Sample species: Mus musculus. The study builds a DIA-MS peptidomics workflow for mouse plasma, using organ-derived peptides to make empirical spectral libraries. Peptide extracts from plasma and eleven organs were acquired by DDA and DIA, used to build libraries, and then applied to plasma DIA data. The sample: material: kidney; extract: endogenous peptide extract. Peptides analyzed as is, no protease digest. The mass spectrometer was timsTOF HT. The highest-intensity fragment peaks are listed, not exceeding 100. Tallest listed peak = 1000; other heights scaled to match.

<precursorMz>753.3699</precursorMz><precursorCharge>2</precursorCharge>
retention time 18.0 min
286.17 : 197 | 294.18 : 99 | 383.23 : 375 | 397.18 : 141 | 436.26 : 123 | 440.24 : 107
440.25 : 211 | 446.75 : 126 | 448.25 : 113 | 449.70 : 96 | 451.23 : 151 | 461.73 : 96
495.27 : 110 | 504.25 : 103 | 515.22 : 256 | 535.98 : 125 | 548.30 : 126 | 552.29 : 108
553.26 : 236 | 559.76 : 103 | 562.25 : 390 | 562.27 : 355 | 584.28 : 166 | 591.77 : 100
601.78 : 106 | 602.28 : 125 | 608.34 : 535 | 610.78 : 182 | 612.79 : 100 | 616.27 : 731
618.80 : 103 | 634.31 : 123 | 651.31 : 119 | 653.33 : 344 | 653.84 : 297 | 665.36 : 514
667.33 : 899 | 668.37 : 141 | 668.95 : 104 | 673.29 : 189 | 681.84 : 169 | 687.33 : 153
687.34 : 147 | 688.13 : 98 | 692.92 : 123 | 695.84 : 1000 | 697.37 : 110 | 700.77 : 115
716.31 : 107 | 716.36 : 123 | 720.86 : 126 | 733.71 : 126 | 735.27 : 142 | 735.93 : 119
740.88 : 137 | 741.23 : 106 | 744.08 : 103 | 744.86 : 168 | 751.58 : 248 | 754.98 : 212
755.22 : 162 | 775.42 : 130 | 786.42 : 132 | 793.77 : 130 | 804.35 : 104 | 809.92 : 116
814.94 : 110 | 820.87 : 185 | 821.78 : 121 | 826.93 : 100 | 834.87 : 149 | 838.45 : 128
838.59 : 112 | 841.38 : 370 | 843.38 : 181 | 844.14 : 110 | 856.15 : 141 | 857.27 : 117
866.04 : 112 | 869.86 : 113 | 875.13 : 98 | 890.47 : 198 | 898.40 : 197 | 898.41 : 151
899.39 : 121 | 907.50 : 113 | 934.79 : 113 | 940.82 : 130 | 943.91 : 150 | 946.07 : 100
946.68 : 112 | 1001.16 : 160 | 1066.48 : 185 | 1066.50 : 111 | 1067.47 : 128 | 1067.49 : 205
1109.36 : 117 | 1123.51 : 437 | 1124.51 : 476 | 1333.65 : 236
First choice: GDRGETGPAGPAGPIGP
Assignment confidence: 99%
Modified residues: none
Chemical formula: C63H100N20O23
Calculated monoisotopic mass: 1504.7270 Da
Bonds covered: 10 of 16
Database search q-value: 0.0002
Observed mass: 1504.725 Da
Fragment assignments: 286.17 (y3) | 383.23 (y4) | 440.25 (y5) | 608.34 (y7) | 665.36 (y8) | 890.47 (y11) | 515.22 (b5) | 616.27 (b6) | 673.29 (b7) | 841.38 (b9) | 898.40 (b10) | 449.70 (b10++) | 1066.50 (b12) | 1123.51 (b13) | 562.27 (b13++) | 610.78 (b14++) | 1333.65 (b15) | 667.33 (b15++) | 695.84 (b16++) | 553.26 (b13-H2O++) | 601.78 (b14-H2O++) | 602.28 (b14-NH3++) | 687.33 (b16-NH3++) | 744.86 (precursor-NH3++) | 436.26 (int. PAGPI) | 451.23 (int. PAGPAG) | 1124.51 (b13 isotope)